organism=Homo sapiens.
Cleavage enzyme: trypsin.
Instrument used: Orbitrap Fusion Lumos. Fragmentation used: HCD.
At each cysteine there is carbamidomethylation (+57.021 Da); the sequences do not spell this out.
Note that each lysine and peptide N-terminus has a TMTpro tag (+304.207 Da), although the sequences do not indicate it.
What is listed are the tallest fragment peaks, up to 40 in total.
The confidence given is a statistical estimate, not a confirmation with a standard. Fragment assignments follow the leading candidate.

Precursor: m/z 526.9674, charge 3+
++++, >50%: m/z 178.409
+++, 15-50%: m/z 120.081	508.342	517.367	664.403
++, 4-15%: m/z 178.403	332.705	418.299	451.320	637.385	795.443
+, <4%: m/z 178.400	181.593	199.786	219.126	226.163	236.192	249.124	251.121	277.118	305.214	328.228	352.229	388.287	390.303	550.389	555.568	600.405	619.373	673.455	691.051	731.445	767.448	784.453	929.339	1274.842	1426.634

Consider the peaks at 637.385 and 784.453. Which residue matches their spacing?
Measured gap 147.068 versus residue mass 147.068: a match to phenylalanine (F).

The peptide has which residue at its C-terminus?
Lysine, i.e. K.

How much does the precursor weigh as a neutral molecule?
The expression (m/z − 1.00728) × 3 evaluates to 1577.880 Da.

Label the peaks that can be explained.
y_1 +K at 451.320 | y_1²⁺ at 226.163 | y_2 +G at 508.342 | y_3 +E at 637.385 | y_4 +F at 784.453 | b_1 +L at 418.299 | b_2 +V at 517.367 | b_3 +M[Oxidation] at 664.403 | b_4 +M at 795.443 | y_3-H2O at 619.373 | b_3-CH4SO at 600.405 | b_4-CH4SO at 731.445 | a_1 at 390.303 | a_4 at 767.448 | int(FE-CO) at 249.124 | int(FE) at 277.118 | imm(F) at 120.081 | intact tag at 305.214

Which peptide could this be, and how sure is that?
1. LVM[Oxidation]MFEGK [very high]